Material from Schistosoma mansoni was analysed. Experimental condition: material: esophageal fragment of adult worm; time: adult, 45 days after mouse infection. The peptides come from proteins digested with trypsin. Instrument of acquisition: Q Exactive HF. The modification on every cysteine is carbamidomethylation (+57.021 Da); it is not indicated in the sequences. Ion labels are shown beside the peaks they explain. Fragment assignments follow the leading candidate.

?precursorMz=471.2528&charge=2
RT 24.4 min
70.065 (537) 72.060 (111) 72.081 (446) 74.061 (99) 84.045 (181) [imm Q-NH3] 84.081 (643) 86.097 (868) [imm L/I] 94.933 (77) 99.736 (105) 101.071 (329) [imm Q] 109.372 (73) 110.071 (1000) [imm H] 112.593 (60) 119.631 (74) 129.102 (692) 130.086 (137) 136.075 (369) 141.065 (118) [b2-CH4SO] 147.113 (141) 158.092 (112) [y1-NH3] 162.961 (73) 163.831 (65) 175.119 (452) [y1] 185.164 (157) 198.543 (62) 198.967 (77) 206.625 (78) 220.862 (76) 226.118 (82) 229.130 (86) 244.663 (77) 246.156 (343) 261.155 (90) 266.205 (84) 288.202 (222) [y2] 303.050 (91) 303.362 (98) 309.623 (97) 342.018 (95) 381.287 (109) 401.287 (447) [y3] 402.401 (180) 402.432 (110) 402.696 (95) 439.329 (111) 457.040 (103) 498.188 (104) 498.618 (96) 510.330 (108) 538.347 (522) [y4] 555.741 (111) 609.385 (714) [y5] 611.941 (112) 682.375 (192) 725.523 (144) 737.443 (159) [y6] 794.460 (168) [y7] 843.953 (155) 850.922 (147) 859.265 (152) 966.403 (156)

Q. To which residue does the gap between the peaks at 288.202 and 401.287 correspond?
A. The step is 113.085; leucine or isoleucine (L/I) has residue mass 113.084 and matches it.

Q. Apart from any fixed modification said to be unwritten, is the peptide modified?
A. Yes, it is modified: oxidation on M1.

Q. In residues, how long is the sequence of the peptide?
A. The peptide has 8 residues.

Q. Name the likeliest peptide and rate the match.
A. M(+15.99)GQAHLLR - 99%

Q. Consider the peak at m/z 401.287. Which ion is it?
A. m/z 401.287 is y3: the last 3 residues (LLR), charge 1+.

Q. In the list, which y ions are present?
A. y1, y2, y3, y4, y5, y6 and y7.

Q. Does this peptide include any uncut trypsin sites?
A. No site was missed.

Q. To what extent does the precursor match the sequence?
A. The expected m/z is 471.2529, making the error -0.2 ppm.